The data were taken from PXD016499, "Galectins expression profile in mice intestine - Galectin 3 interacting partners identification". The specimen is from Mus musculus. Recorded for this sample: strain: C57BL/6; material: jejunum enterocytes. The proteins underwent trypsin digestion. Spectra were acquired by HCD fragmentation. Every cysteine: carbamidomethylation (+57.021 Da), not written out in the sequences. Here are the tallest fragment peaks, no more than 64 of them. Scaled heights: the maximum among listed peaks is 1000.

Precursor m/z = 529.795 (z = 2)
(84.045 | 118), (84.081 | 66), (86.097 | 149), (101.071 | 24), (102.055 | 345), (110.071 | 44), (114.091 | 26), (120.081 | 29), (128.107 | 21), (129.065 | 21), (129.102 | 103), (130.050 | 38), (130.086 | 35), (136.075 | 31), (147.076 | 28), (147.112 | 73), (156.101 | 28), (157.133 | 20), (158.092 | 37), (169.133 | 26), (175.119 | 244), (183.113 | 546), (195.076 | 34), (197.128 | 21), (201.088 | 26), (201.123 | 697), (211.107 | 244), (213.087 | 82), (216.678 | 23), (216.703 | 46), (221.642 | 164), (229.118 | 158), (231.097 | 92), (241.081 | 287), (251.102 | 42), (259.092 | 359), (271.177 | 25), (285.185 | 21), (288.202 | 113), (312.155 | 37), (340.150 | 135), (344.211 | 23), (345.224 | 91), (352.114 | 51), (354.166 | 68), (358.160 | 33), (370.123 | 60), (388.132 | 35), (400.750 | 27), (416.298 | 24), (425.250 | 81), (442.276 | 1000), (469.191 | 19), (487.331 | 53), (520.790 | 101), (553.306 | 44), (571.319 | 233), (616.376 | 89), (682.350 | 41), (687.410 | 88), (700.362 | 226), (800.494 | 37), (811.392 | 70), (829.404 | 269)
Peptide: EELAEALRK
P(correct): 0.99
Other candidates: none in contention
Modified residues: none; Elemental formula: C45H79N13O16; Theoretical neutral mass: 1057.5768 Da; Backbone bonds with an ion: 6 of 8; Protein: DNA replication licensing factor MCM4 (Mcm4, P49717); Protein positions: 798-806; Species: Mus musculus; Measured neutral mass: 1057.575 Da; Order taken from the database: L7-R8
Ions assigned: 259.09 = b2, 102.06 = a1, 241.08 = b2-H2O, 86.10 = Imm-L/I, 84.05 = Imm-E-H2O, 129.10 = y1-H2O, 520.79 = p-H2O^2+, 231.10 = a2, 616.38 = y5, 687.41 = y6, 147.11 = y1, 354.17 = b3-H2O, 84.08 = Imm-K-NH3, 487.33 = y4, 800.49 = y7, 130.09 = y1-NH3, 400.75 = y7^2+, 416.30 = y3, 344.21 = y6^2+
Further peaks fit a co-eluting peptide: EVEEEPGLR/2 at m/z 529.26, with 175.12 = y1, 229.12 = b2, 288.20 = y2, 345.22 = y3, 358.16 = b3, 442.28 = y4, 571.32 = y5, 700.36 = y6, 829.40 = y7